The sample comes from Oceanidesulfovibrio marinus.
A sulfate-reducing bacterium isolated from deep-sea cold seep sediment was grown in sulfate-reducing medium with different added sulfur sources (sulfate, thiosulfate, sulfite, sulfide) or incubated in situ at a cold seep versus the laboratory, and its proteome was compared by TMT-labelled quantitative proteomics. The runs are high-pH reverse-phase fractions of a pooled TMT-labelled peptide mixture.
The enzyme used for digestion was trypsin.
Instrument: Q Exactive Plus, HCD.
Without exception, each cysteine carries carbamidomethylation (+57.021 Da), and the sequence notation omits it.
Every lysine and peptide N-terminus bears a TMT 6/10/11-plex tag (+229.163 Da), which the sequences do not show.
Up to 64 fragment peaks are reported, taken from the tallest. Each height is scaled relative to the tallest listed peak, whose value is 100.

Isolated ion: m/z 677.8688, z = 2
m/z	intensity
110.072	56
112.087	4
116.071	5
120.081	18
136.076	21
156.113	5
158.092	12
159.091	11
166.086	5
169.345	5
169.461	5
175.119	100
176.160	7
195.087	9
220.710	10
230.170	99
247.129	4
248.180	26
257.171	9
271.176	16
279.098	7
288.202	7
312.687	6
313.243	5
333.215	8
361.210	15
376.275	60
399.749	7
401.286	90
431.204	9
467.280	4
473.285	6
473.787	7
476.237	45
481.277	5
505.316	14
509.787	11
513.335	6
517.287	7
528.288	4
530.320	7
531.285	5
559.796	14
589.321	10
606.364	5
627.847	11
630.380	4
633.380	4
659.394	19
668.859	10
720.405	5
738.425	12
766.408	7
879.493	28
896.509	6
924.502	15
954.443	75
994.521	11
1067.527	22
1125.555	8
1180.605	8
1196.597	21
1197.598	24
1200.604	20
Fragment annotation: immonium R-NH3 = 112.087 | immonium Y = 136.076 | y1-NH3+ = 158.092 | y1+ = 175.119 | cleaved tag = 230.170 | y2-NH3+ = 271.176 | YD internal = 279.098 | y2+ = 288.202 | a1+ = 333.215 | b1+ = 361.210 | y3+ = 401.286 | b2+ = 476.237 | b3+ = 589.321 | parent-H2O++ = 668.859 | y6+ = 766.408 | y7+ = 879.493 | b6+ = 954.443 | y8+ = 994.521 | b7+ = 1067.527 | b8+ = 1180.605
Top candidate: MDLSYDLLR
Certainty: 99%
Modifications: only the fixed ones
Formula: C57[13C]4H100N13[15N]O18S
Intensity explained: 54%
Backbone bonds with an ion: 6 of 8
Precursor neutral mass: 1353.723 Da